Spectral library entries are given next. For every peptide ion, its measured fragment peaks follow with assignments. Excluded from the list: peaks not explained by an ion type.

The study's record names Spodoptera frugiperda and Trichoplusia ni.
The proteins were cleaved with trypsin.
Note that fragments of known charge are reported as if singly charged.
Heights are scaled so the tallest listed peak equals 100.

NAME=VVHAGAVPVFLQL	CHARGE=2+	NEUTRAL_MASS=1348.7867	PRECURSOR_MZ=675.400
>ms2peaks
{110.072, 22} (imm. H),
{120.081, 100} (imm. F),
{169.134, 10} (int VP-28),
{197.129, 22} (int VP),
{233.165, 22} (int FL-28),
{242.150, 64} (y2-18),
{243.133, 32} (y2-17),
{260.160, 12} (y2),
{261.160, 13} (int FL),
{336.202, 17} (b3),
{344.197, 10} (int PVF),
{407.238, 14} (b4),
{464.263, 10} (b5),
{507.301, 12} (a6),
{535.299, 62} (b6),
{606.375, 14} (a7),
{634.367, 85} (b7),
{731.420, 32} (b8),
{830.490, 38} (b9),
{977.559, 25} (b10)
How sure: 0.99

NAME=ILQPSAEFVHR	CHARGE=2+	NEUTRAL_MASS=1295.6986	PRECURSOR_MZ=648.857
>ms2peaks
{110.072, 12} (imm. H),
{120.081, 5} (imm. F),
{175.119, 27} (y1),
{185.092, 5} (int PS),
{199.181, 37} (a2),
{227.175, 19} (b2),
{242.150, 9} (int LQ),
{312.178, 9} (y2),
{411.247, 5} (y3),
{558.316, 13} (y4),
{687.358, 5} (y5),
{758.388, 12} (y6),
{845.426, 17} (y7),
{925.455, 6} (y8-17),
{942.479, 100} (y8),
{1052.524, 34} (y9-18),
{1053.514, 8} (y9-17),
{1070.535, 7} (y9)
How sure: 0.99

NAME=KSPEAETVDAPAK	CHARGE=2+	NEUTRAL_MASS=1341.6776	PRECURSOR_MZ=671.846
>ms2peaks
{129.102, 100} (y1-18),
{130.086, 10} (y1-17),
{141.102, 5} (int AP-28),
{147.113, 21} (y1),
{157.097, 5} (int SP-28),
{169.097, 8} (int AP),
{185.092, 6} (int SP),
{198.124, 11} (b2-18),
{199.108, 23} (b2-17),
{216.134, 12} (b2),
{218.150, 8} (y2),
{227.103, 29} (int PE),
{297.192, 4} (y3-18),
{298.140, 16} (int PEA),
{314.134, 5} (int SPE),
{315.203, 50} (y3),
{386.240, 39} (y4),
{427.182, 12} (int PEAE),
{501.267, 12} (y5),
{600.336, 6} (y6),
{701.383, 14} (y7),
{830.427, 10} (y8),
{901.463, 31} (y9),
{957.452, 7} (b9),
{1030.505, 16} (y10),
{1109.549, 7} (y11-18),
{1127.558, 61} (y11),
{1214.591, 13} (y12),
{1342.686, 11} (precursor)
How sure: 0.99

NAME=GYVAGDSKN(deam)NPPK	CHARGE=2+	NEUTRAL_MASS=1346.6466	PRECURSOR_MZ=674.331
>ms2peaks
{129.102, 24} (y1-18),
{136.076, 18} (imm. Y),
{143.118, 5} (int VA-28),
{147.113, 8} (y1),
{171.113, 6} (int VA),
{193.097, 62} (a2),
{216.134, 6} (int SK),
{221.092, 69} (b2),
{226.155, 8} (y2-18),
{244.166, 36} (y2),
{320.160, 35} (b3),
{323.208, 10} (y3-18),
{331.124, 4} (int AGDS),
{341.218, 100} (y3),
{438.235, 9} (y4-17),
{455.262, 41} (y4),
{570.288, 19} (y5),
{785.419, 8} (y7),
{893.401, 4} (b9),
{900.441, 7} (y8),
{957.464, 22} (y9),
{1007.443, 11} (b10),
{1028.501, 34} (y10),
{1127.571, 10} (y11)
How sure: 0.99